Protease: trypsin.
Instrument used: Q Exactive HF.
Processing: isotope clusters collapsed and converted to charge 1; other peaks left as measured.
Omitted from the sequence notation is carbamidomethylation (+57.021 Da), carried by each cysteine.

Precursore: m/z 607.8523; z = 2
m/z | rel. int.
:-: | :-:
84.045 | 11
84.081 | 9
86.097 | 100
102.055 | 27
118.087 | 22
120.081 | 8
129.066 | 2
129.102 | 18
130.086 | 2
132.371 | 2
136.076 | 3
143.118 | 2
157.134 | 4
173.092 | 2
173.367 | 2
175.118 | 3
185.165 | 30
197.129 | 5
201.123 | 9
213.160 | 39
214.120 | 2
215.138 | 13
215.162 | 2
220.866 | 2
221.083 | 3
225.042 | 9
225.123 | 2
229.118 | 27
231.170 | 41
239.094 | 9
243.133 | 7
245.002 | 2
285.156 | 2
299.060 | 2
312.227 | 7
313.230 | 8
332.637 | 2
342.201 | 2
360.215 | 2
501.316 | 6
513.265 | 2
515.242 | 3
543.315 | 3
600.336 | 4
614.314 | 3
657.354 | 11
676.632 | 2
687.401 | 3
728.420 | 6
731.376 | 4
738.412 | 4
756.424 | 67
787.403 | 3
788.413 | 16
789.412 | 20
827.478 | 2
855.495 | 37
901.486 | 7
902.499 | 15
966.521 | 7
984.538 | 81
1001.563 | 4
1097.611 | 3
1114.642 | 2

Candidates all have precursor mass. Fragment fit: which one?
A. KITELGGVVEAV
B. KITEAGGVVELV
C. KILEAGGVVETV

Choice B, KITEAGGVVELV.

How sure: almost certain, 99%
Fragment matches:
84.045,imm E-H2O
84.081,imm K-NH3
86.097,imm L/I
102.055,imm E
118.087,y(1)
129.066,internal AG
197.129,internal IT-H2O
201.123,internal VE-CO
213.160,y(2)-H2O
214.120,internal GGV
215.138,internal IT
225.123,internal EL-H2O
229.118,internal VE
231.170,y(2)
243.133,internal EL
285.156,internal AGGV
342.201,y(3)-H2O
360.215,y(3)
543.315,b(5)
600.336,b(6)
657.354,b(7)
738.412,b(8)-H2O
756.424,b(8)
855.495,b(9)
966.521,b(10)-H2O
984.538,b(10)
1097.611,b(11)